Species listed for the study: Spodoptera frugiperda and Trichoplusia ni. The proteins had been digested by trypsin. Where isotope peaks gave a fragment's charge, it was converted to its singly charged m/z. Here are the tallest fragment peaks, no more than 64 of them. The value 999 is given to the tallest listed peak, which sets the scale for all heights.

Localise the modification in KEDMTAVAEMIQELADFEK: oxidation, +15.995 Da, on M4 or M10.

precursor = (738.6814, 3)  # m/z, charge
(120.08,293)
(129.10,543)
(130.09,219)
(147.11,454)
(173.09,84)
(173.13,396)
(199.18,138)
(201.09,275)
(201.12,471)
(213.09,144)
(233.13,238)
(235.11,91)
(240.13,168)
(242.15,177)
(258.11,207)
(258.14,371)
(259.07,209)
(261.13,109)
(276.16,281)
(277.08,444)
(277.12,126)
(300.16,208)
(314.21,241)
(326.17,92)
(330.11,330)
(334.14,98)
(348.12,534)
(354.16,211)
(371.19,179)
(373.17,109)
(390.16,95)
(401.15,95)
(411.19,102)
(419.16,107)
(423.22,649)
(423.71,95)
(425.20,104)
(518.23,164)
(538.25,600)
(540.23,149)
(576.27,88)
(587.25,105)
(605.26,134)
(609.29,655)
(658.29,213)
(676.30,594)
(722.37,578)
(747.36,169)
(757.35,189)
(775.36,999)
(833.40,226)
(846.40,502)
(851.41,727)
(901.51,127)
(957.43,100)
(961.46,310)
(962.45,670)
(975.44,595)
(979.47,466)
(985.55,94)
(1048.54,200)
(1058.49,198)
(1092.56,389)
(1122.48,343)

Supporting ion data: b6 at 676.30, b7 at 775.36 and b9 at 975.44. Fit: M10, not M4. M10 is the modified position, so the peptide reads KEDMTAVAEM[Oxidation]IQELADFEK.

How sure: 0.99
Marked peaks:
  147.11 y1
  276.16 y2
  423.22 y3
  538.25 y4
  609.29 y5
  722.37 y6
  851.41 y7
  979.47 y8
  1092.56 y9
  258.14 b2
  373.17 b3
  605.26 b5
  676.30 b6
  775.36 b7
  846.40 b8
  423.71 b8^2
  975.44 b9
  1122.48 b10
  129.10 y1-H2O
  130.09 y1-NH3
  833.40 y7-H2O
  961.46 y8-H2O
  962.45 y8-NH3
  240.13 b2-H2O
  587.25 b5-H2O
  658.29 b6-H2O
  757.35 b7-H2O
  957.43 b9-H2O
  1058.49 b10-CH4SO
  173.09 int TA
  201.09 int AE
  233.13 int M[Oxidation]I-CO
  242.15 int IQ
  258.11 int QE
  259.07 int EM[Oxidation]-H2O
  261.13 int M[Oxidation]I
  277.08 int EM[Oxidation]
  277.12 int FE
  300.16 int VAE
  330.11 int DMT-H2O
  334.14 int ADF
  348.12 int DMT
  371.19 int IQE
  419.16 int DMTA
  518.23 int EM[Oxidation]IQ
  120.08 F immonium